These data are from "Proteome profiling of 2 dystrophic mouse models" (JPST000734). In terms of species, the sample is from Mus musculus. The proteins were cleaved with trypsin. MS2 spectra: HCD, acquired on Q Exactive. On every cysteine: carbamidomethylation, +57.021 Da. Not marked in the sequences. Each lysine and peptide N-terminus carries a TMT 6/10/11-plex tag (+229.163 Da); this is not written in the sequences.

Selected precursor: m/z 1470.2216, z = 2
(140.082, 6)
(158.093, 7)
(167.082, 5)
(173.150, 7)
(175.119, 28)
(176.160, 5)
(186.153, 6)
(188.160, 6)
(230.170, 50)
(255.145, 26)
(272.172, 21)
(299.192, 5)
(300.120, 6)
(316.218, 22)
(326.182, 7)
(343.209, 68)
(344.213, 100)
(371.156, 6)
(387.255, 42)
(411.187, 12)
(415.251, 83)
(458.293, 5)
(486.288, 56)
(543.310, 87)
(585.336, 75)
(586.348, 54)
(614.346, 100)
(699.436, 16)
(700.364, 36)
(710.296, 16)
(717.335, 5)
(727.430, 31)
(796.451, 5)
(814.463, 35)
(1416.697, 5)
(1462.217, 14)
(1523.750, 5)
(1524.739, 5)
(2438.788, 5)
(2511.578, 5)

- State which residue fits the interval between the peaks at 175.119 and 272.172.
  The difference is 97.053, which corresponds to proline (P), residue mass 97.053.

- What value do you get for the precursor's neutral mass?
  2938.429 Da = 2 × (m/z − 1.00728).

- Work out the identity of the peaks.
  158.093,y1-NH3
175.119,y1
230.170,cleaved tag
255.145,y2-NH3
272.172,y2
300.120,internal PSD
316.218,a1
326.182,y3-NH3
343.209,y3
344.213,b1
371.156,internal PSDA
387.255,a2
411.187,internal PPSE
415.251,b2
458.293,a3
486.288,b3
543.310,b4
585.336,y5
586.348,a5
614.346,b5
699.436,a6
700.364,y6
727.430,b6
796.451,b7-H2O
814.463,b7
1416.697,y12
1523.750,b14

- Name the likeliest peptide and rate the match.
  NAAGAISPPSEPSDAITCRDDLEAPR
ID confidence: 0.99

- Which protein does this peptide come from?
  Titin (Ttn, A2ASS6), residues 23224 to 23249.